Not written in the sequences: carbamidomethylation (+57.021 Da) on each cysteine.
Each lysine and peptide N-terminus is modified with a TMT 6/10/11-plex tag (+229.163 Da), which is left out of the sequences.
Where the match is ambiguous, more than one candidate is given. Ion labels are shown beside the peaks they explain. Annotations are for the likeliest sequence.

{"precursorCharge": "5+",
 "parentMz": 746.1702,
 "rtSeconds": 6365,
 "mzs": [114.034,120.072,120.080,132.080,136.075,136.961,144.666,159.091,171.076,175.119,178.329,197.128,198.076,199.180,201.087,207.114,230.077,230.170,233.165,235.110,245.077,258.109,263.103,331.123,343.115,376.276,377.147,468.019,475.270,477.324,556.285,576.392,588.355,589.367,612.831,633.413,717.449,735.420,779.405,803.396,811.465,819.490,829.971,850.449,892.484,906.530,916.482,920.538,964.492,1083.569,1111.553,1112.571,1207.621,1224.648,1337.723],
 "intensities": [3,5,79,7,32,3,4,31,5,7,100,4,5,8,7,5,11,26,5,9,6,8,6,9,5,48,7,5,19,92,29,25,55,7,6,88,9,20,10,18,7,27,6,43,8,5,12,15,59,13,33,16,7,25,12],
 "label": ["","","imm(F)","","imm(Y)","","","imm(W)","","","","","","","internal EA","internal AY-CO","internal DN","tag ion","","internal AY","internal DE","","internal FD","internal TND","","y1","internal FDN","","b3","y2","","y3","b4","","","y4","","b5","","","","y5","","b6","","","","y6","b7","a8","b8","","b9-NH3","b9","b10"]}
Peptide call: SGTIFDNFLITNDEAYAEEFGNETWGVTK, very high
PTMs: only the fixed ones
Elemental formula: C163[13C]8H250N36[15N]2O55
Theoretical neutral mass: 3725.8143 Da
Intensity explained: 72%
Cleavages seen: 14 of 28
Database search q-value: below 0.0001
Protein: Calreticulin (CALR, P27797)
Location: 323-351
Species: Homo sapiens
Precursor neutral mass: 3725.815 Da
Residues whose order the peaks leave open: S1-T3, T11-E23

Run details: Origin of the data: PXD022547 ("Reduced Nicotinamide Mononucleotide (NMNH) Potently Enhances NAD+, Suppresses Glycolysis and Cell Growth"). The origin of the sample is Homo sapiens. Sample conditions: material: cultured cells. Cleavage enzyme: trypsin. Acquisition: HCD on Orbitrap Fusion Lumos.